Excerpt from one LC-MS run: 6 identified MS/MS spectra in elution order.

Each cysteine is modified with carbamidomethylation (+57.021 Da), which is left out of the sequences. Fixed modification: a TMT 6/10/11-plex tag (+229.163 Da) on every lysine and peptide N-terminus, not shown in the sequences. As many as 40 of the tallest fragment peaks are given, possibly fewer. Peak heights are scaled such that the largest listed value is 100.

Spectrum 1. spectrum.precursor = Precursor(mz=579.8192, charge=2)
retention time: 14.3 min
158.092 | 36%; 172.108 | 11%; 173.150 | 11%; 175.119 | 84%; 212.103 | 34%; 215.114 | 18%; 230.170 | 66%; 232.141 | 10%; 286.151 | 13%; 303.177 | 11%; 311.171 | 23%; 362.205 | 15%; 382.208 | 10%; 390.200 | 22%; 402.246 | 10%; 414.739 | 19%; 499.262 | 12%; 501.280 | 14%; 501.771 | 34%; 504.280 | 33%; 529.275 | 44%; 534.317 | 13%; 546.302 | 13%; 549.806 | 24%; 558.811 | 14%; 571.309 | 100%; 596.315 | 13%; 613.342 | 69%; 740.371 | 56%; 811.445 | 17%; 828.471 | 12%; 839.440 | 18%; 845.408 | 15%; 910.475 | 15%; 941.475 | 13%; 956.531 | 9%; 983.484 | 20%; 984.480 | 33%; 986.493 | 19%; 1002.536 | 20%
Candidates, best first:
- CRPNVAGR 90%
Peak labels: 175.119 y(1) +R | 232.141 y(2) +G | 303.177 y(3) +A | 402.246 y(4) +V | 613.342 y(6) +PN | 390.200 b(1) +C | 546.302 b(2) +R | 158.092 y(1)-NH3 | 215.114 y(2)-NH3 | 286.151 y(3)-NH3 | 499.262 y(5)-NH3 | 596.315 y(6)-NH3 | 529.275 b(2)-NH3 | 740.371 b(4)-NH3 | 839.440 b(5)-NH3 | 910.475 b(6)-NH3 | 362.205 a(1) | 571.309 p-NH3++ | 212.103 internal PN | 311.171 internal PNV | 382.208 internal PNVA | 230.170 tag ion

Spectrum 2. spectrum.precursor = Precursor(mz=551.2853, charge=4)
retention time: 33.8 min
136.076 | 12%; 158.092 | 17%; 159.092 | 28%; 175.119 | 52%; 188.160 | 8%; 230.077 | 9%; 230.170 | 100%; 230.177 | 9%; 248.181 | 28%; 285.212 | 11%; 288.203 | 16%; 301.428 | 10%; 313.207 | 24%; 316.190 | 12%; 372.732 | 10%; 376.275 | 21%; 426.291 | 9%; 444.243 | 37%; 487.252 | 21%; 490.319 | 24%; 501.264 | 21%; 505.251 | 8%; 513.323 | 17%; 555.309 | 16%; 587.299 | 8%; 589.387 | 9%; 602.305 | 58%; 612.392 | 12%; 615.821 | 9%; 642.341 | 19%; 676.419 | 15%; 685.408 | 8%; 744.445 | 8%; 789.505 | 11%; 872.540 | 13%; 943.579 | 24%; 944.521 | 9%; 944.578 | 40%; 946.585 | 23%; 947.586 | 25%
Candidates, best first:
- RGESLDNLDSQRPGSWR 90%
Peak labels: 175.119 y(1) +R | 505.251 y(4) +GSW | 602.305 y(5) +P | 487.252 y(8)++ +SQR | 444.243 b(6)++ | 501.264 b(7)++ +N | 158.092 y(1)-NH3 | 555.309 b(3)-NH3 | 642.341 b(4)-NH3 | 159.092 Imm-W | 230.170 tag ion

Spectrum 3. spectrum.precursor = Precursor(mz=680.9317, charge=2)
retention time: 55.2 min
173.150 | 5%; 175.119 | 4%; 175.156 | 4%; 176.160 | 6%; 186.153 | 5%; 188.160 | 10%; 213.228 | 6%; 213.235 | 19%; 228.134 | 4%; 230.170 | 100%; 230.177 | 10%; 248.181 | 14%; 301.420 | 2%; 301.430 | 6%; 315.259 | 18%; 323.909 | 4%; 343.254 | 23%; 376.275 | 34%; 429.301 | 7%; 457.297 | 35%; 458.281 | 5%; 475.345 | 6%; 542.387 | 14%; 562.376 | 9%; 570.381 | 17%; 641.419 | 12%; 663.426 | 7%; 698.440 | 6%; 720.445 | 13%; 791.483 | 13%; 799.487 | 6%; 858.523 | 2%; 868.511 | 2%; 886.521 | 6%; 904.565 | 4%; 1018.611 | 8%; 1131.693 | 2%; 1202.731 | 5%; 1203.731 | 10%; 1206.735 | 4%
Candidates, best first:
- LNLAGTSVK 99%
Peak labels: 376.275 y(1) +K | 475.345 y(2) +V | 562.376 y(3) +S | 663.426 y(4) +T | 720.445 y(5) +G | 791.483 y(6) +A | 904.565 y(7) +L | 1018.611 y(8) +N | 343.254 b(1) +L | 457.297 b(2) +N | 570.381 b(3) +L | 641.419 b(4) +A | 698.440 b(5) +G | 799.487 b(6) +T | 886.521 b(7) +S | 868.511 b(7)-H2O | 315.259 a(1) | 429.301 a(2) | 542.387 a(3) | 858.523 a(7) | 228.134 internal NL | 230.170 tag ion

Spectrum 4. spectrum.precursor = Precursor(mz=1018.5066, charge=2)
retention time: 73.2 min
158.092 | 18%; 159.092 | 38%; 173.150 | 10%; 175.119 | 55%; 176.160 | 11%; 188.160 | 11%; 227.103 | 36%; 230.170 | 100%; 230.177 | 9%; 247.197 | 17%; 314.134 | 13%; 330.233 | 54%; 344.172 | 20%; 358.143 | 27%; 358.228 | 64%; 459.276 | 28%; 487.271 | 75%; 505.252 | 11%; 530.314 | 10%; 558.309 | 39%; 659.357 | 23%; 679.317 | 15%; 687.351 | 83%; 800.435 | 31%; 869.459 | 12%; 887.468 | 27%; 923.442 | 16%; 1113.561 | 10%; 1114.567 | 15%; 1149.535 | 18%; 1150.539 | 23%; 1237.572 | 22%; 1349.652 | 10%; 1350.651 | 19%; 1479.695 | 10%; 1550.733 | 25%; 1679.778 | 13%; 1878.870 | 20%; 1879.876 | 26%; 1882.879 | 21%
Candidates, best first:
- QEAELSPEMISSGSWR 99%
Peak labels: 175.119 y(1) +R | 505.252 y(4) +GSW | 679.317 y(6) +SS | 923.442 y(8) +MI | 1149.535 y(10) +PE | 1349.652 y(12) +LS | 358.228 b(1) +Q | 487.271 b(2) +E | 558.309 b(3) +A | 687.351 b(4) +E | 800.435 b(5) +L | 887.468 b(6) +S | 1113.561 b(8) +PE | 158.092 y(1)-NH3 | 344.172 y(2)-NH3 | 869.459 b(6)-H2O | 330.233 a(1) | 459.276 a(2) | 530.314 a(3) | 659.357 a(4) | 227.103 internal PE | 314.134 internal SPE | 358.143 internal PEM | 159.092 Imm-W | 230.170 tag ion | 1150.539 y(10) 13C

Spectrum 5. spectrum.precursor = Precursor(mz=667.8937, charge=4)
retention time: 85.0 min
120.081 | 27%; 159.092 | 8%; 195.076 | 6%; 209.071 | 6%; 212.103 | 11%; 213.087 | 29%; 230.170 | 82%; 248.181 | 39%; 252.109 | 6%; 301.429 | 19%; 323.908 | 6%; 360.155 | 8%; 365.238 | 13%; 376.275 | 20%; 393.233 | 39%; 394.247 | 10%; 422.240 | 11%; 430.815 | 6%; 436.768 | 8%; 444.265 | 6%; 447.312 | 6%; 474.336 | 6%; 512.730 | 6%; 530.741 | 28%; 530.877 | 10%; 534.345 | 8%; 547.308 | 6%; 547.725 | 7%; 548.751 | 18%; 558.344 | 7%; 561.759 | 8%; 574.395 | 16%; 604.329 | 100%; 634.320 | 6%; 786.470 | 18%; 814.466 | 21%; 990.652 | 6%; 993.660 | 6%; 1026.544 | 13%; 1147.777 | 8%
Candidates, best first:
- YPGGPLPDFPNHSLTLKK 99%
Peak labels: 376.275 y(1) +K | 474.336 y(4)++ +TLK | 530.877 y(5)++ +L | 1147.777 y(6) +S | 574.395 y(6)++ | 393.233 b(1) +Y | 547.308 b(3) +PG | 604.329 b(4) +G | 814.466 b(6) +PL | 1026.544 b(8) +PD | 365.238 a(1) | 786.470 a(6) | 212.103 internal PN | 213.087 internal PD | 252.109 internal NH | 360.155 internal PDF | 422.240 internal PGGPL | 120.081 Imm-F | 230.170 tag ion

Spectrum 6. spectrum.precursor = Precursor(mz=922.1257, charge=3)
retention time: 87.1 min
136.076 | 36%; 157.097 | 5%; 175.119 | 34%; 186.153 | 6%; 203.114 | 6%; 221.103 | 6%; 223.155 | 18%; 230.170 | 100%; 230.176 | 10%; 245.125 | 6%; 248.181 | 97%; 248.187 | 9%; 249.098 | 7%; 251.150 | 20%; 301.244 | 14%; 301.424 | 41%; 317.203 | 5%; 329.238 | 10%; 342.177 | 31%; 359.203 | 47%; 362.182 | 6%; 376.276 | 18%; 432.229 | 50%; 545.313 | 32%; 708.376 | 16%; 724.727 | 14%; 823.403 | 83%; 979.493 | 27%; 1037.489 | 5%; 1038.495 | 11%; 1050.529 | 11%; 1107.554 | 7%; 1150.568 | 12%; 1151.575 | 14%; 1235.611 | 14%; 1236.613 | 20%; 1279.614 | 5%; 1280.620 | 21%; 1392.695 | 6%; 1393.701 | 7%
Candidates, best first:
- SDIYDVGAGQHLELDYASLEPSR 99%
Peak labels: 175.119 y(1) +R | 359.203 y(3) +PS | 1037.489 y(9) | 1150.568 y(10) +L | 1279.614 y(11) +E | 1392.695 y(12) +L | 317.203 b(1) +S | 432.229 b(2) +D | 545.313 b(3) +I | 708.376 b(4) +Y | 823.403 b(5) +D | 979.493 b(7) +VG | 1050.529 b(8) +A | 1107.554 b(9) +G | 1235.611 b(10) +Q | 245.125 y(2)-NH3 | 342.177 y(3)-NH3 | 157.097 internal VG | 223.155 internal HL-CO | 251.150 internal HL | 136.076 Imm-Y | 230.170 tag ion | 1151.575 y(10) 13C | 1236.613 b(10) 13C | 1393.701 y(12) 13C

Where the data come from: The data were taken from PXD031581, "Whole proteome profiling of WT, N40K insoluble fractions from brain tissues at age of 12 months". Source organism: Mus musculus. Insoluble proteome of hippocampus from 12-month-old wild-type and N40K transgenic mice (splicing-related Alzheimer's disease model) was profiled to find protein changes in insoluble fractions. Samples were TMT-multiplexed and fractionated by basic pH reverse-phase chromatography before LC-MS/MS. The sample: run type: fraction series; material: hippocampus; time: 12 months of age; extract: RIPA-insoluble fraction (8 M urea, 2% SDS); tmt mix: wild type and N40K transgenic; fraction: 30. Peptides were generated by digestion with trypsin. Peptides were fragmented with HCD and the spectra were recorded on Q Exactive HF.